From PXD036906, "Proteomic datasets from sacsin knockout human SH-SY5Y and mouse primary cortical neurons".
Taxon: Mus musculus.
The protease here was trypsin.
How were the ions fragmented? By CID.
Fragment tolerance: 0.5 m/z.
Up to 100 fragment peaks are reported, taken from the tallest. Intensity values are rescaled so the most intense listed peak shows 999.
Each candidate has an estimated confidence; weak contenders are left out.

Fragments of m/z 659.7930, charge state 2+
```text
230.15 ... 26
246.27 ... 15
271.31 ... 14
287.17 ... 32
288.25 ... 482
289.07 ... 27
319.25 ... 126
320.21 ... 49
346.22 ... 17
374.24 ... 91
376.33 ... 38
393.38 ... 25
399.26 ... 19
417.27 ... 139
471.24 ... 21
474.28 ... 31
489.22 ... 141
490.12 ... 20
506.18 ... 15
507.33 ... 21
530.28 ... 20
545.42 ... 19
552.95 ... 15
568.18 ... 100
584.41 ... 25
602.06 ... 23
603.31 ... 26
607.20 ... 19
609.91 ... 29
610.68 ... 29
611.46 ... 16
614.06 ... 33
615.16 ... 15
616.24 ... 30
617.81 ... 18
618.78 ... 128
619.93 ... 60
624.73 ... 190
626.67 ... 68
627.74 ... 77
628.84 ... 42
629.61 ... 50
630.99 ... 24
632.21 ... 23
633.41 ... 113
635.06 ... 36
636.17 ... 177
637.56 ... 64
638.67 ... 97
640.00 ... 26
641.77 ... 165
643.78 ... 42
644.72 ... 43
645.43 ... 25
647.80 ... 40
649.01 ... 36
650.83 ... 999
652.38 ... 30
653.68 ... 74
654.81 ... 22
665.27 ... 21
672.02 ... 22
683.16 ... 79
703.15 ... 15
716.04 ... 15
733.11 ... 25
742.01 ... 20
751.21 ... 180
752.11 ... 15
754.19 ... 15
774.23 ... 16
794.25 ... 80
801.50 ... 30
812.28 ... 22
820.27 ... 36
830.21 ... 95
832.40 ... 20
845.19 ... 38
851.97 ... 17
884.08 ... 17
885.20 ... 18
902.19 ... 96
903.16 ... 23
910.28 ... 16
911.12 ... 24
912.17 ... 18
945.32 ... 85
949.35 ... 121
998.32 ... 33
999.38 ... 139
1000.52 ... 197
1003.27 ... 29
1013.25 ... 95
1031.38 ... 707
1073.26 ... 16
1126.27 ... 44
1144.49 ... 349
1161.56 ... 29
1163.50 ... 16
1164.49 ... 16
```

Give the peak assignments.
288.25 -> y2 | 417.27 -> y3 | 568.18 -> y4 | 683.16 -> y5 | 830.21 -> y6 | 945.32 -> y7 | 287.17 -> b1 | 374.24 -> b2 | 489.22 -> b3 | 636.17 -> b4 | 751.21 -> b5 | 902.19 -> b6 | 1031.38 -> b7 | 1144.49 -> b8 | 665.27 -> y5-H2O | 812.28 -> y6-H2O | 471.24 -> b3-H2O | 1013.25 -> b7-H2O | 650.83 -> prec-H2O++ | 490.12 -> b3 M+1 | 752.11 -> b5 M+1 | 903.16 -> b6 M+1

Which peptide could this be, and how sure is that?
{"(tmt)-GSDFDC(triox)ELR": "90%"}

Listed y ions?
y2, y3, y4, y5, y6 and y7.

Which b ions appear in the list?
b1, b2, b3, b4, b5, b6, b7 and b8.

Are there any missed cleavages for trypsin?
No.